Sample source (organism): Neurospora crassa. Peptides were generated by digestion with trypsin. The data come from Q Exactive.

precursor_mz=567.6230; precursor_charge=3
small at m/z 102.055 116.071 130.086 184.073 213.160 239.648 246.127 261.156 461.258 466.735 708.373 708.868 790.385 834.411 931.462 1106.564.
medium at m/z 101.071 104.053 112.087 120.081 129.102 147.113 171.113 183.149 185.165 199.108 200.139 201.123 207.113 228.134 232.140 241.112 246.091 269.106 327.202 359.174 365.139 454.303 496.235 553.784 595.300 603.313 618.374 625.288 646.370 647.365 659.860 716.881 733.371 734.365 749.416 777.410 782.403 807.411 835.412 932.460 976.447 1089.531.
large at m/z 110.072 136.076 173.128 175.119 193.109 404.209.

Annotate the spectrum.
110.07: imm. H | 404.21: y6++ | 175.12: y1 | 269.11: b2 | 246.09: int. MN | 716.88: y12++ | 120.08: imm. F | 359.17: int. MNL | 228.13: int. NL | 365.14: b3-H2O | 104.05: imm. M | 200.14: int. NL-CO | 782.40: y13++ | 553.78: y9++ | 327.20: int. NLV | 807.41: y6 | 241.11: a2 | 603.31: y10++ | 185.17: int. LV-CO | 595.30: b5 | 496.24: b4 | 976.45: y8-NH3 | 112.09: imm. R-NH3 | 659.86: y11++ | 1089.53: y9-NH3 | 461.26: y3-NH3 | 213.16: int. LV | 790.39: y6-NH3 | 239.65: y3++ | 1106.56: y9 | 102.06: imm. E

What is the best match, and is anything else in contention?
HMNLVLADAEEFRR - 99%

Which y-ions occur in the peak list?
y1, y3, y6, y9, y10, y11, y12 and y13.

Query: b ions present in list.
b2, b4 and b5.

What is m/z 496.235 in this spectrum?
The peak at m/z 496.235 comes from b4, that is, the first 4 residues (HMNL), charge 1+.

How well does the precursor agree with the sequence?
Error +0.4 ppm vs. calculated m/z 567.6228.